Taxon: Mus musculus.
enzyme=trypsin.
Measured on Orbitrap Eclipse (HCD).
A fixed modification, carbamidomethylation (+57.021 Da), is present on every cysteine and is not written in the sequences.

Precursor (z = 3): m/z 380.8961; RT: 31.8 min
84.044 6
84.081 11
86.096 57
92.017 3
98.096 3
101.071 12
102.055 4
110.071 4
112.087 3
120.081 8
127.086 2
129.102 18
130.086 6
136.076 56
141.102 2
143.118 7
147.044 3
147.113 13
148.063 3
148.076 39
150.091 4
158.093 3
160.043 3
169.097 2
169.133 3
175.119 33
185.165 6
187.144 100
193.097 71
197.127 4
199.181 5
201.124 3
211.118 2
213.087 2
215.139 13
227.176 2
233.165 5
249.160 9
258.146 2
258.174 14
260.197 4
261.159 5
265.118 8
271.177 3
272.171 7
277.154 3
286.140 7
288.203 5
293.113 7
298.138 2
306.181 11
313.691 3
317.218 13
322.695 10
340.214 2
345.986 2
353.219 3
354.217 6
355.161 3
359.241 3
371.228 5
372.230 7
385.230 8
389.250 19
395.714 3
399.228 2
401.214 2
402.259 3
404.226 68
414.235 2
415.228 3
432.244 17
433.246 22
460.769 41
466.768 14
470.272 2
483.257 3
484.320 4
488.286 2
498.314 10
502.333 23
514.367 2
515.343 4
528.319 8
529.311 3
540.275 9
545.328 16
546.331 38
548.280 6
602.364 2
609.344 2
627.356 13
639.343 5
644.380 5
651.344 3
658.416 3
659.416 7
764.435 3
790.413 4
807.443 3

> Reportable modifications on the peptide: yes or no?
No.

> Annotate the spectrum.
immonium E-H2O = 84.04; immonium K-NH3 = 84.08; immonium L/I = 86.10; immonium E = 102.06; immonium R-NH3 = 112.09; y1-NH3 = 158.09; b2-NH3 = 169.10; y1 = 175.12; y2-NH3 = 271.18; y2 = 288.20; b4 = 354.22; y3-NH3 = 372.23; y7-H2O(2+) = 385.23; y3 = 389.25; b5 = 483.26; y4-H2O = 484.32; y4 = 502.33; b6 = 540.28; b7 = 639.34; y6 = 658.42

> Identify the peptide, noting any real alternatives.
{"KGPAEGVLTLR": "99%"}

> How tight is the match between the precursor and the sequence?
Calculated m/z: 380.8960; error: +0.2 ppm.

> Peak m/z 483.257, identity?
At m/z 483.257 the ion is b5, which denotes the first 5 residues (KGPAE), charge 1+.